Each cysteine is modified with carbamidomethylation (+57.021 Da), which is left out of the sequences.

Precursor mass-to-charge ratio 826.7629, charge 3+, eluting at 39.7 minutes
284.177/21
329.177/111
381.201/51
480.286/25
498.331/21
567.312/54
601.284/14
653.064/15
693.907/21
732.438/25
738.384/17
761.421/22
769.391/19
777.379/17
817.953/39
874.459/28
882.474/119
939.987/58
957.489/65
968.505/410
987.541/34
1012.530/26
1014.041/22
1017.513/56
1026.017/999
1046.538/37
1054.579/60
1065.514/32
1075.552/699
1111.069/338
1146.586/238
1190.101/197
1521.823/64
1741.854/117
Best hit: VSAAVDGDELTVEERNLLSVAYK
Confidence in the match: 99%
Modified residues: none
Intensity explained: 85%
Order not shown by the fragments: T11-L18, V20-K23
Assignments: 329.177 b4, 480.286 y4, 567.312 y5, 761.421 y13(2+), 777.379 b15-18(2+), 817.953 y14(2+), 882.474 y15(2+), 939.987 y16(2+), 968.505 y17(2+), 1017.513 y18-17(2+), 1026.017 y18(2+), 1075.552 y19(2+), 1111.069 y20(2+), 1146.586 y21(2+), 1190.101 y22(2+), 1521.823 y13

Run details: Sample source (organism): Arabidopsis thaliana. Sample conditions: material: rosette leaf, StrepTactin affinity eluate. Protease used: trypsin. Data were collected on Q Exactive.